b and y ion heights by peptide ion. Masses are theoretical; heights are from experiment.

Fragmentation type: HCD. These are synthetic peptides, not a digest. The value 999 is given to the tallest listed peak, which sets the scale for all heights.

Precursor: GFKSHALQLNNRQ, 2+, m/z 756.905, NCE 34
147.076,662 [y1]
303.178,139 [y2]
417.220,151 [y3]
420.224,349 [b4]
531.263,383 [y4]
557.283,197 [b5]
628.320,279 [b6]
644.347,523 [y5]
741.404,163 [b7]
772.406,453 [y6]
869.463,116 [b8]
885.490,825 [y7]
956.527,999 [y8]
1093.586,360 [y9]
1180.618,290 [y10]

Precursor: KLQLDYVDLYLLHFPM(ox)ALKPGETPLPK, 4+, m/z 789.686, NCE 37
147.113,138 [y1]
242.186,103 [b2]
244.166,999 [y2]
357.250,34 [y3]
370.245,103 [b3]
419.737,195 [y8^2+]
454.302,253 [y4]
483.329,69 [b4]
483.785,23 [y9^2+]
488.261,23 [b8^2+]
555.350,92 [y5]
598.356,149 [b5]
626.335,46 [b10^2+]
684.393,34 [y6]
697.889,92 [y13^2+]
739.419,80 [b12^2+]
741.414,126 [y7]
761.419,161 [b6]
771.423,57 [y14^2+]
807.948,115 [b13^2+]
838.467,850 [y8]
839.953,80 [y15^2+]
860.488,103 [b7]
881.482,115 [b14^2+]
896.495,34 [y16^2+]
953.037,23 [y17^2+]
966.562,115 [y9]
971.526,34 [b25^3+]
975.515,367 [b8]
1003.526,34 [b16^2+]
1039.045,34 [b17^2+]
1079.646,34 [y10]
1088.599,276 [b9]
1095.587,46 [b18^2+]
1150.683,46 [y11]
1236.672,23 [b21^2+]
1251.662,149 [b10]
1279.690,34 [y22^2+]
1364.746,80 [b11]
1394.771,103 [y13]
1477.830,138 [b12]
1614.889,34 [b13]
1761.957,23 [b14]

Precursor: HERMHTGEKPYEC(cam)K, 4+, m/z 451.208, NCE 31
147.113,128 [y1]
212.109,77 [b3^2+]
267.109,51 [b2]
307.143,538 [y2]
346.158,205 [b5^2+]
348.655,999 [y5^2+]
369.510,51 [b9^3+]
396.682,77 [b6^2+]
401.861,179 [b10^3+]
412.702,51 [y6^2+]
423.210,51 [b3]
425.193,256 [b7^2+]
436.186,205 [y3]
456.216,77 [b11^3+]
489.714,768 [b8^2+]
499.230,128 [b12^3+]
505.734,51 [y8^2+]
552.573,179 [b13^3+]
553.762,615 [b9^2+]
554.250,359 [b4]
555.589,256 [y13^3+]
556.258,205 [y9^2+]
599.249,563 [y4]
691.309,179 [b5]
696.302,615 [y5]
748.341,102 [b12^2+]
978.421,102 [b8]

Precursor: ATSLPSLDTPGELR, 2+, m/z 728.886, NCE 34
173.092,60 [b2]
175.119,70 [y1]
260.124,60 [b3]
288.203,70 [y2]
474.267,30 [y4]
542.785,140 [y10^2+]
571.320,200 [y5]
672.367,380 [y6]
787.394,160 [y7]
900.479,100 [y8]
987.511,190 [y9]
1040.526,30 [b11]
1084.563,999 [y10]
1284.679,30 [y12]

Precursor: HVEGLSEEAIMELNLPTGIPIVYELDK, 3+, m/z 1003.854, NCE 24
147.113,10 [y1]
237.135,40 [b2]
262.140,20 [y2]
375.224,20 [y3]
476.722,80 [b9^2+]
488.771,50 [y8^2+]
504.266,50 [y4]
533.264,170 [b10^2+]
536.283,40 [b5]
598.784,170 [b11^2+]
663.306,300 [b12^2+]
667.330,90 [y5]
672.874,390 [y12^2+]
719.848,160 [b13^2+]
729.416,70 [y13^2+]
752.357,30 [b7]
766.398,40 [y6]
776.869,110 [b14^2+]
833.411,689 [b15^2+]
881.400,50 [b8]
952.437,160 [b9]
976.535,460 [y8]
1017.514,10 [b19^2+]
1065.521,310 [b10]
1089.619,30 [y9]
1146.641,60 [y10]
1196.562,90 [b11]
1247.688,30 [y11]
1325.604,150 [b12]
1344.741,999 [y12]
1438.688,50 [b13]
1457.825,50 [y13]
1552.731,90 [b14]
1571.868,70 [y14]
1665.815,180 [b15]

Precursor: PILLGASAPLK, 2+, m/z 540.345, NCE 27
147.113,40 [y1]
211.144,669 [b2]
324.228,529 [b3]
357.250,180 [y3]
428.287,40 [y4]
435.276,10 [y9^2+]
437.312,160 [b4]
494.334,30 [b5]
515.319,60 [y5]
565.371,20 [b6]
586.356,80 [y6]
643.377,739 [y7]
652.403,20 [b7]
723.440,30 [b8]
756.461,559 [y8]
869.545,999 [y9]
982.630,100 [y10]

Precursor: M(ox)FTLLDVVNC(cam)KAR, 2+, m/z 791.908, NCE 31
175.119,839 [y1]
295.111,549 [b2]
396.159,360 [b3]
509.243,70 [b4]
622.327,90 [b5]
644.856,220 [y11^2+]
648.325,270 [y5]
737.354,100 [b6]
747.393,380 [y6]
846.461,430 [y7]
961.488,999 [y8]
1074.572,829 [y9]
1187.656,360 [y10]
1288.704,420 [y11]
1408.696,260 [b12]

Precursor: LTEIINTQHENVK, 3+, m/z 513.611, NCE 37
147.113,260 [y1]
215.139,999 [b2]
246.181,100 [y2]
313.666,30 [y5^2+]
344.182,310 [b3]
360.224,180 [y3]
428.220,80 [y7^2+]
457.266,30 [b4]
485.241,320 [y8^2+]
489.267,240 [y4]
541.783,280 [y9^2+]
598.325,100 [y10^2+]
626.326,470 [y5]
662.846,30 [y11^2+]
713.370,20 [y12^2+]
754.384,130 [y6]
855.432,300 [y7]
969.475,549 [y8]
1082.559,270 [y9]
1179.600,10 [b10]
1195.643,40 [y10]

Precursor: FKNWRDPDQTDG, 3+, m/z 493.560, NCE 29
191.066,729 [y2]
276.171,230 [b2]
292.114,90 [y3]
366.701,60 [b5^2+]
390.214,70 [b3]
424.214,470 [b6^2+]
472.741,50 [b7^2+]
530.254,999 [b8^2+]
594.283,689 [b9^2+]
644.807,350 [b10^2+]
702.321,250 [b11^2+]
732.394,30 [b5]
847.421,270 [b6]
1059.501,70 [b8]
1187.559,20 [b9]

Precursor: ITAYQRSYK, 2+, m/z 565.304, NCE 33
147.113,240 [y1]
215.139,200 [b2]
286.176,20 [b3]
310.176,30 [y2]
397.208,30 [y3]
422.719,90 [y6^2+]
458.238,290 [y7^2+]
508.762,529 [y8^2+]
553.309,80 [y4]
681.368,240 [y5]
733.399,40 [b6]
820.431,40 [b7]
844.431,490 [y6]
915.468,999 [y7]
983.495,70 [b8]
1016.516,410 [y8]